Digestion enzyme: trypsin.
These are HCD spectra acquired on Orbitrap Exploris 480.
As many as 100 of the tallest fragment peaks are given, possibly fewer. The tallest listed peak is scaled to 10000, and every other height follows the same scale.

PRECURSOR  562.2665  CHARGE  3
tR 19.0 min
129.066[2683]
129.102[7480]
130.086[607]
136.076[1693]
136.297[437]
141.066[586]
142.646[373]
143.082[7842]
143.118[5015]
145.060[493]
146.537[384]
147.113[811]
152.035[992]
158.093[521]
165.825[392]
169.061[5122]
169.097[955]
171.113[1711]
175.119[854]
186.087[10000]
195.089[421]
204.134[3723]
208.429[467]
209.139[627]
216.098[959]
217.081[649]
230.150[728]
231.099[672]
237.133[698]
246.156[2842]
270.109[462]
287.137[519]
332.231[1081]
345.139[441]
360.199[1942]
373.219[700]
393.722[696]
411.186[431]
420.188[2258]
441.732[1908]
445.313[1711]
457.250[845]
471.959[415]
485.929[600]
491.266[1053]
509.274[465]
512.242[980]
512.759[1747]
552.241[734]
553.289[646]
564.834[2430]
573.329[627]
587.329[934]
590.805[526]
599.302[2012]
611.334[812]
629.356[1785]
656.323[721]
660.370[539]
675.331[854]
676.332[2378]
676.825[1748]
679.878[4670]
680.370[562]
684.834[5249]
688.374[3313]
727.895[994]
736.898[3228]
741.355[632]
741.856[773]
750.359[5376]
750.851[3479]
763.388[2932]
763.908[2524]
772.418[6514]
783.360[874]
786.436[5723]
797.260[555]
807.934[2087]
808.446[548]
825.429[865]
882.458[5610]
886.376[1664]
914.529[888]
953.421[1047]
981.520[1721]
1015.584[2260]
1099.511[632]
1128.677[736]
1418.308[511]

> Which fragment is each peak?
y(1) +R at 175.119 | y(4) +GAG at 360.199 | y(6) +NI at 587.329 | y(7) +T at 688.374 | y(8) +H at 825.429 | y(9) +G at 882.458 | y(9)²⁺ at 441.732 | y(10) +V at 981.520 | y(10)²⁺ at 491.266 | y(12)²⁺ +SE at 599.302 | y(13)²⁺ +N at 656.323 | y(14)²⁺ +G at 684.834 | y(15)²⁺ +M at 750.359 | b(2) +GQ at 186.087 | y(15)-H2O²⁺ at 741.355 | b(2)-NH3 at 169.061 | a(2) at 158.093 | y(15)-H2O²⁺+i at 741.856

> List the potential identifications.
GQMGNSEVGHTNIGAGR
How sure: secure
Probable second peptide in the scan: AAANTELTKPEDIKGK, charge 3, m/z 562.64; its peaks: b(2) at 143.082 | y(1) at 147.113 | y(2) at 204.134 | y(3) at 332.231 | y(4) at 445.313 | y(7) at 786.436 | y(8) at 914.529 | y(9) at 1015.584